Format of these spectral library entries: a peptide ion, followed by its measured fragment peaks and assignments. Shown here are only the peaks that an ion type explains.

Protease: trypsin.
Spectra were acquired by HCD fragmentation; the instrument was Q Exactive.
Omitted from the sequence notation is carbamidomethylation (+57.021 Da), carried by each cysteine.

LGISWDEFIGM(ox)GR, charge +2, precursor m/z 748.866
(120.081,100) = imm F
(143.118,34) = a2
(159.092,49) = imm W
(171.113,45) = b2
(175.119,33) = y1
(232.140,22) = y2
(240.134,16) = int GIS-H2O
(258.145,23) = int GIS
(284.197,16) = b3
(353.219,15) = b4-H2O
(372.199,31) = y4-CH4SO
(436.197,59) = y4
(485.283,23) = y5-CH4SO
(549.281,31) = y5
(632.352,27) = y6-CH4SO
(672.333,18) = b6
(696.349,29) = y6
(761.392,30) = y7-CH4SO
(825.390,27) = y7
(876.420,52) = y8-CH4SO
(940.418,37) = y8
(1062.499,29) = y9-CH4SO
(1126.495,14) = y9
(1149.534,49) = y10-CH4SO
(1213.529,25) = y10
Probability correct: 99%